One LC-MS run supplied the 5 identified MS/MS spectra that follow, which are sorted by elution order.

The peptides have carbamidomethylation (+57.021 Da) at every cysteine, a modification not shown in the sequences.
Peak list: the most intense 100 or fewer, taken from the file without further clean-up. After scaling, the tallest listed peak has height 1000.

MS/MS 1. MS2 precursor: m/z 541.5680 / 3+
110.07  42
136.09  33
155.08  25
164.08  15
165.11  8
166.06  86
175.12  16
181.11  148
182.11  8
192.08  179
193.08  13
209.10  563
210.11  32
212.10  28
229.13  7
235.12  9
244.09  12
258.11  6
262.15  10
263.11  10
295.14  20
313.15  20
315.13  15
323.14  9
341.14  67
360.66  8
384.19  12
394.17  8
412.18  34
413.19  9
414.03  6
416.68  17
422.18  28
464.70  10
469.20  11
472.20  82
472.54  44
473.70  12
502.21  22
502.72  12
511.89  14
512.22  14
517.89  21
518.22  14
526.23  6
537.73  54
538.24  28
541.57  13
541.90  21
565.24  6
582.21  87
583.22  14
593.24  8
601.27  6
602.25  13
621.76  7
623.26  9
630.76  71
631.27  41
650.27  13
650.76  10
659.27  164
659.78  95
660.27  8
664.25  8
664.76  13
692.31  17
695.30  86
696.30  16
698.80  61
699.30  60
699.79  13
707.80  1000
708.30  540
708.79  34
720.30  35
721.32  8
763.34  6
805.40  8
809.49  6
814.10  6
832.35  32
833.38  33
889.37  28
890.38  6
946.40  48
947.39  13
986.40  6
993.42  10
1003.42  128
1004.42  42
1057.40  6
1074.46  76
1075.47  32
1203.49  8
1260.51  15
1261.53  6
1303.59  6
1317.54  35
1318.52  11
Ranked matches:
- AHPGGEAGGGHLCCSR: 99%
Observed mass: 1621.682 Da
Peak labels: 110.07 (immonium H); 155.08 (internal-PG); 175.12 (y1); 181.11 (a2); 182.11 (a2 13C); 209.10 (b2); 210.11 (b2 13C); 212.10 (internal-PGG); 235.12 (internal-HP); 244.09 (internal-GGE); 258.11 (internal-GEA); 262.15 (y2); 315.13 (internal-GGEA); 341.14 (internal-PGGE); 412.18 (internal-PGGEA); 413.19 (internal-PGGEA 13C); 416.68 (y6(2+)); 422.18 (y3); 464.70 (b11(2+)); 469.20 (internal-PGGEAG); 472.20 (y14(3+)); 472.54 (y14(3+) 13C); 473.70 (y8(2+)); 502.21 (y9(2+)); 502.72 (y9(2+) 13C); 517.89 (y15(3+)); 518.22 (y15(3+) 13C); 537.73 (y10(2+)); 538.24 (y10(2+) 13C); 541.57 (p(3+)); 541.90 (p(3+) 13C); 582.21 (y4); 593.24 (y11-H2O(2+)); 602.25 (y11(2+)); 621.76 (y12-H2O(2+)); 630.76 (y12(2+)); 631.27 (y12(2+) 13C); 650.27 (y13-H2O(2+)); 650.76 (y13-NH3(2+)); 659.27 (y13(2+)); 659.78 (y13(2+) 13C); 660.27 (y13(2+) 13C2); 695.30 (y5); 696.30 (y5 13C); 698.80 (y14-H2O(2+)); 699.30 (y14-H2O(2+) 13C); 707.80 (y14(2+)); 708.30 (y14(2+) 13C); 832.35 (y6); 889.37 (y7); 890.38 (y7 13C); 946.40 (y8); 1003.42 (y9); 1004.42 (y9 13C); 1074.46 (y10); 1075.47 (y10 13C); 1203.49 (y11); 1260.51 (y12); 1317.54 (y13)

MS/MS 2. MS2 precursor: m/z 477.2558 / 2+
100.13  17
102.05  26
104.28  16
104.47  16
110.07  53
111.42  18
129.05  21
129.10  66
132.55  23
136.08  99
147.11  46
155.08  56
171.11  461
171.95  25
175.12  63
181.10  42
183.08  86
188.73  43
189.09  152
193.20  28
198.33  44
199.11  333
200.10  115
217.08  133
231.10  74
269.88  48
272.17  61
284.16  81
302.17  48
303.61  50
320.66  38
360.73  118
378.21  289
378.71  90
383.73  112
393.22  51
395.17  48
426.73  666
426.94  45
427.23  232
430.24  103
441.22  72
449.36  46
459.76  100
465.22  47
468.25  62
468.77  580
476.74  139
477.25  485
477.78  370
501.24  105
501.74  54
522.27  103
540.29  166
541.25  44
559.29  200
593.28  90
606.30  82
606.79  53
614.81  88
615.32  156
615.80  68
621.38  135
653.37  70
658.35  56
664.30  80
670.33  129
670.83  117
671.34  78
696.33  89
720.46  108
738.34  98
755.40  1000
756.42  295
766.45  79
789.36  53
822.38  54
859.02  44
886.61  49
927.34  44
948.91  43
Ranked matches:
- TPPVEAPSR: 99%
Observed mass: 952.497 Da
Peak labels: 102.05 (immonium E); 171.11 (a2); 175.12 (y1); 181.10 (b2-H2O); 199.11 (b2); 378.21 (y7(2+)); 378.71 (y7(2+) 13C); 426.73 (y8(2+)); 427.23 (y8(2+) 13C); 430.24 (y4); 468.25 (p-H2O(2+)); 477.25 (p(2+)); 559.29 (y5); 658.35 (y6); 755.40 (y7)

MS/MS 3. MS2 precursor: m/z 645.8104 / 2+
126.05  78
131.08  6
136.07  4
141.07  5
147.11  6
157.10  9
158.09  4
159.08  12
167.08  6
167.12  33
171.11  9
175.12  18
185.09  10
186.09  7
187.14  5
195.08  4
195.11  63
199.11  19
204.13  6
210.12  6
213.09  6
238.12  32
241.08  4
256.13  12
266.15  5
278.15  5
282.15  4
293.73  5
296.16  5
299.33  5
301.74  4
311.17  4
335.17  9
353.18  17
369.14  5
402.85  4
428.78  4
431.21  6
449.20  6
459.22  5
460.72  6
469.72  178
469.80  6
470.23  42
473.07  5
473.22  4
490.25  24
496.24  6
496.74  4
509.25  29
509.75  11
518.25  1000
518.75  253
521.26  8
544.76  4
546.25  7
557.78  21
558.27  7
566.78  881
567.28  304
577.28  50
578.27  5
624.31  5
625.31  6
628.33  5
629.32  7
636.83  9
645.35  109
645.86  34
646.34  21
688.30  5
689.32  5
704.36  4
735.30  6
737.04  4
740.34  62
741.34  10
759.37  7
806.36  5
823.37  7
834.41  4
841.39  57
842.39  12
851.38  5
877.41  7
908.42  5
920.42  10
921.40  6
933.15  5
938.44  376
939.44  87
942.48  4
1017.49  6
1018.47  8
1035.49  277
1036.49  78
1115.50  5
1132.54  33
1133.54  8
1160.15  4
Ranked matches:
- ASPPPTYSPSMR: 99%
Observed mass: 1289.606 Da
Peak labels: 131.08 (a2); 136.07 (immonium Y); 141.07 (b2-H2O); 157.10 (internal-SP-CO); 158.09 (y1-NH3); 159.08 (b2); 167.08 (internal-SP-H2O); 167.12 (internal-PP-CO); 171.11 (internal-PT-CO); 175.12 (y1); 185.09 (internal-SP); 195.11 (internal-PP); 199.11 (internal-PT); 238.12 (b3-H2O); 256.13 (b3); 278.15 (internal-PPT-H2O); 282.15 (internal-SPP); 296.16 (internal-PPT); 335.17 (b4-H2O); 353.18 (b4); 449.20 (internal-PTYS); 460.72 (y8-H2O(2+)); 469.72 (y8(2+)); 470.23 (y8(2+) 13C); 473.22 (y4-NH3); 490.25 (y4); 509.25 (y9-H2O(2+)); 509.75 (y9-H2O(2+) 13C); 518.25 (y9(2+)); 518.75 (y9(2+) 13C); 566.78 (y10(2+)); 567.28 (y10(2+) 13C); 577.28 (y5); 578.27 (y5 13C); 740.34 (y6); 741.34 (y6 13C); 823.37 (y7-H2O); 841.39 (y7); 842.39 (y7 13C); 920.42 (y8-H2O); 938.44 (y8); 939.44 (y8 13C); 1017.49 (y9-H2O); 1018.47 (y9-NH3); 1035.49 (y9); 1036.49 (y9 13C); 1132.54 (y10); 1133.54 (y10 13C)

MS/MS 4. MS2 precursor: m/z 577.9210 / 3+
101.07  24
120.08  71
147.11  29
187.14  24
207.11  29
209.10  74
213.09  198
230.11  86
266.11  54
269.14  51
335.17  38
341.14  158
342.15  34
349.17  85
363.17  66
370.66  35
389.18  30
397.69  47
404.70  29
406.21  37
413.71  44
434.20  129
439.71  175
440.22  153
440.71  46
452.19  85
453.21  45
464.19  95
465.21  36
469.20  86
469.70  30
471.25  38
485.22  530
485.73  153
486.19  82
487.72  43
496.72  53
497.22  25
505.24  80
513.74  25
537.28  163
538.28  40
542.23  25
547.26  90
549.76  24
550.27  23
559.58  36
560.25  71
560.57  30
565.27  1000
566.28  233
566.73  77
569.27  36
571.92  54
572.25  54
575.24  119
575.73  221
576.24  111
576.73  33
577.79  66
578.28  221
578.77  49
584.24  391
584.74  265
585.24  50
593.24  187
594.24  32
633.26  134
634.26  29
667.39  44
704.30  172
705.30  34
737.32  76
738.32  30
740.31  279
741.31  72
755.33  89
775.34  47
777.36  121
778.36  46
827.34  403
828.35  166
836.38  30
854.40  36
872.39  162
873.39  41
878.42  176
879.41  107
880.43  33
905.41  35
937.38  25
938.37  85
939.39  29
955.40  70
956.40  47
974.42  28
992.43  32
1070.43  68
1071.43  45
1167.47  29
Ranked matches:
- AHGEGLPDQSFEDSDK: 99%
Observed mass: 1730.741 Da
Peak labels: 101.07 (immonium Q); 120.08 (immonium F); 147.11 (y1); 209.10 (b2); 213.09 (internal-PD); 341.14 (internal-PDQ); 342.15 (internal-PDQ 13C); 349.17 (y3); 363.17 (internal-QSF); 370.66 (y6(2+)); 389.18 (b8(2+)); 452.19 (b5); 453.21 (b9(2+)); 464.19 (y4); 469.20 (y8-H2O(2+)); 469.70 (y8-H2O(2+) 13C); 487.72 (b10-H2O(2+)); 496.72 (b10(2+)); 497.22 (b10(2+) 13C); 537.28 (a6); 547.26 (b6-H2O); 565.27 (b6); 566.28 (b6 13C); 571.92 (p-H2O(3+)); 572.25 (p-H2O(3+) 13C); 575.73 (y10-NH3(2+)); 576.24 (y10-NH3(2+) 13C); 584.24 (y10(2+)); 584.74 (y10(2+) 13C); 585.24 (y10(2+) 13C2); 593.24 (y5); 594.24 (y5 13C); 740.31 (y6); 741.31 (y6 13C); 777.36 (b8); 778.36 (b8 13C); 827.34 (y7); 828.35 (y7 13C); 905.41 (b9); 937.38 (y8-H2O); 938.37 (y8-NH3); 955.40 (y8); 956.40 (y8 13C); 974.42 (b10-H2O); 992.43 (b10); 1070.43 (y9); 1071.43 (y9 13C); 1167.47 (y10)

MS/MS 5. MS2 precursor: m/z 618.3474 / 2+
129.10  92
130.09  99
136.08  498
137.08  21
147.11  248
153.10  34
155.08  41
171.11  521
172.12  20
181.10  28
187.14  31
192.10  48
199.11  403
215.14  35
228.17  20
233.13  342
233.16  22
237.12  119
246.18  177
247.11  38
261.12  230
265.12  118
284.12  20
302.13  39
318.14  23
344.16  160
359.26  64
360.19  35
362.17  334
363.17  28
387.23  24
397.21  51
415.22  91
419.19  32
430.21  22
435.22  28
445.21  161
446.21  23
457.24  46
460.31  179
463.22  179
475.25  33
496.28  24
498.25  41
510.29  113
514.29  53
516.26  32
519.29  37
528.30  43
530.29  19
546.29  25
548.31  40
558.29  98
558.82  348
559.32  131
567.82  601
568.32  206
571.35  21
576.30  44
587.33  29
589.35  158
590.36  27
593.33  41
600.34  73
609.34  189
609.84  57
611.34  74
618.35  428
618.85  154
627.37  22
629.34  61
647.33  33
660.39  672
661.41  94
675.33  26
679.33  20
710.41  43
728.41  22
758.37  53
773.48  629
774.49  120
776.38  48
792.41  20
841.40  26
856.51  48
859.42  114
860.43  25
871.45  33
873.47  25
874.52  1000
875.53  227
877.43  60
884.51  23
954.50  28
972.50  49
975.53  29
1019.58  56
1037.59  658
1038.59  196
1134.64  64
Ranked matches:
- TPYTIAETLVK: 99%
Observed mass: 1234.680 Da
Peak labels: 129.10 (y1-H2O); 130.09 (y1-NH3); 136.08 (immonium Y); 137.08 (immonium Y 13C); 147.11 (y1); 171.11 (a2); 172.12 (a2 13C); 181.10 (b2-H2O); 187.14 (internal-TI-CO); 199.11 (b2); 215.14 (internal-TI); 228.17 (y2-H2O); 233.13 (internal-PY-CO); 237.12 (internal-YT-CO); 246.18 (y2); 247.11 (internal-YT-H2O); 261.12 (internal-PY); 265.12 (internal-YT); 284.12 (internal-AET-H2O); 302.13 (internal-AET); 344.16 (b3-H2O); 359.26 (y3); 362.17 (b3); 363.17 (b3 13C); 415.22 (internal-TIAE); 435.22 (a4); 445.21 (b4-H2O); 446.21 (b4-H2O 13C); 460.31 (y4); 463.22 (b4); 475.25 (internal-PYTI); 510.29 (y9-H2O(2+)); 519.29 (y9(2+)); 546.29 (internal-PYTIA); 548.31 (a5); 558.29 (b5-H2O); 558.82 (y10-H2O(2+)); 559.32 (y10-H2O(2+) 13C); 567.82 (y10(2+)); 568.32 (y10(2+) 13C); 571.35 (y5-H2O); 576.30 (b5); 589.35 (y5); 590.36 (y5 13C); 609.34 (p-H2O(2+)); 609.84 (p-H2O(2+) 13C); 618.35 (p(2+)); 618.85 (p(2+) 13C); 647.33 (b6); 660.39 (y6); 675.33 (internal-PYTIAE); 758.37 (b7-H2O); 773.48 (y7); 776.38 (b7); 856.51 (y8-H2O); 859.42 (b8-H2O); 860.43 (b8-H2O 13C); 874.52 (y8); 875.53 (y8 13C); 877.43 (b8); 972.50 (b9-H2O); 1019.58 (y9-H2O); 1037.59 (y9); 1038.59 (y9 13C); 1134.64 (y10)

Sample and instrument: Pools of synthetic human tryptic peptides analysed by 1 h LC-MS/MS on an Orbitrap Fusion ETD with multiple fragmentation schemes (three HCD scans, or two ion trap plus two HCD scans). Conditions of this sample: run type: standard. The method of fragmentation was HCD. Origin: chemical peptide synthesis.